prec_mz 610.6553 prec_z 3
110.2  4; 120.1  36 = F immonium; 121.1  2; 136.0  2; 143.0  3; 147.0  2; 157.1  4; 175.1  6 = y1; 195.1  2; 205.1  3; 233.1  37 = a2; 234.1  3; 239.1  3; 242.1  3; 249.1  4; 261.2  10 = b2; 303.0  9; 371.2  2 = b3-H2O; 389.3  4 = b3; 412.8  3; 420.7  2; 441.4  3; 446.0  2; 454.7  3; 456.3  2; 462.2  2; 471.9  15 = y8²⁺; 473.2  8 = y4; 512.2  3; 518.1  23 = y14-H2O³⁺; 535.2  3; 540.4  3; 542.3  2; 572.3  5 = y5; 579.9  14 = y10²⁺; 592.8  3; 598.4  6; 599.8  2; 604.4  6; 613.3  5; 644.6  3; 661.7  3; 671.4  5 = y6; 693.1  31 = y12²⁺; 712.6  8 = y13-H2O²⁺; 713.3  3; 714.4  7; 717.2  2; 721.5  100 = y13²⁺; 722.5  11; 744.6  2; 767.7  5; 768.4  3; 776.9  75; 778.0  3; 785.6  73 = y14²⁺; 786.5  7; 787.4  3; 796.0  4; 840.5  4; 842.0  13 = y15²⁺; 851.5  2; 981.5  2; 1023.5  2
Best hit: FLQGPETDRDVVAQVR
ID confidence: very strong
PTMs: none; Theoretical neutral mass: 1828.9432 Da; Precursor error: +0.5 ppm; Matched intensity: 62%; Cleavages seen: 10 of 15; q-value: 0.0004; Precursor neutral mass: 1828.944 Da; Residues whose order the peaks leave open: P5-E6, T7-D8, R9-D10, A13-V15

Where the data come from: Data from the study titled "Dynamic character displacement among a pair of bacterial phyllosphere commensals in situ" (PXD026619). The study covers Rhizobium sp. Leaf68 and Sphingomonas sp. Leaf257. Digestion: trypsin. Fragmentation: HCD; instrument: Orbitrap Fusion. Fragment tolerance: 0.5 m/z.